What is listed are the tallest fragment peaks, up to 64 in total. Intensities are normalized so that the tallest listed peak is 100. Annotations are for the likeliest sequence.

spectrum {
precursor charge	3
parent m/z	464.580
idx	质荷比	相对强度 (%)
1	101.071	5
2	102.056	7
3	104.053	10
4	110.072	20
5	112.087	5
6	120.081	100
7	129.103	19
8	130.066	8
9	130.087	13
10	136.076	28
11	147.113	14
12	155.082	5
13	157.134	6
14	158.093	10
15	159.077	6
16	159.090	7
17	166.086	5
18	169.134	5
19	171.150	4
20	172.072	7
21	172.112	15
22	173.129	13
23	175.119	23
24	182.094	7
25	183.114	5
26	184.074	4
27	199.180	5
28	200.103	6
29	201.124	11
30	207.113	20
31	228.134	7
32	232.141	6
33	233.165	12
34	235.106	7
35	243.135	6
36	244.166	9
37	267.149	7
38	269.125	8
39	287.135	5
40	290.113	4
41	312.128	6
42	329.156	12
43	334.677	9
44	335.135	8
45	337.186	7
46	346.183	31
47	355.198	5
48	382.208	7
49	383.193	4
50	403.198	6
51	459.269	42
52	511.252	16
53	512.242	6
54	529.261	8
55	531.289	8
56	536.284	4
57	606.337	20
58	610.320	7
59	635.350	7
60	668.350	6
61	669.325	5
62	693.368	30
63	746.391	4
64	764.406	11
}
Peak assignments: 101.071 (a1), 102.056 (E immonium), 112.087 (R-NH3 immonium), 120.081 (F immonium), 158.093 (y1-NH3), 159.077 (int(AS)), 172.072 (int(NG)), 173.129 (int(SI-CO)), 175.119 (y1), 182.094 (b2-H2O), 183.114 (int(SI-H2O)), 200.103 (b2), 201.124 (int(SI)), 207.113 (int(SF-CO)), 228.134 (int(IN)), 232.141 (y2), 235.106 (int(SF)), 243.135 (int(IE)), 269.125 (b3-H2O), 287.135 (b3), 329.156 (y3-NH3), 346.183 (y3), 382.208 (b4-H2O), 383.193 (b4-NH3), 459.269 (y4), 511.252 (b5-H2O), 529.261 (b5), 606.337 (y5), 610.320 (b6-H2O), 693.368 (y6), 746.391 (y7-H2O), 764.406 (y7)
Candidates:
1) QASIEVASFINGR, secure, 99%
Modifications: none | From protein: Elongation factor 3 (NCU07922, Q7S9Z6) | Species: Neurospora crassa | Measured neutral mass: 1390.718 Da

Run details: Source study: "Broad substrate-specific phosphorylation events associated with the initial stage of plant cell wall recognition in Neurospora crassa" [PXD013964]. The sample analysed here came from Neurospora crassa. The sample: strain: FGSC 2489; genotype: wild type; medium: Vogel's salts, pre-grown on 2% sucrose; treatment: D-galacturonic acid + L-rhamnose; dose: 1 mM each; time: 2 minute. Digestion enzyme: trypsin. The mass spectrometer used for acquisition was Q Exactive.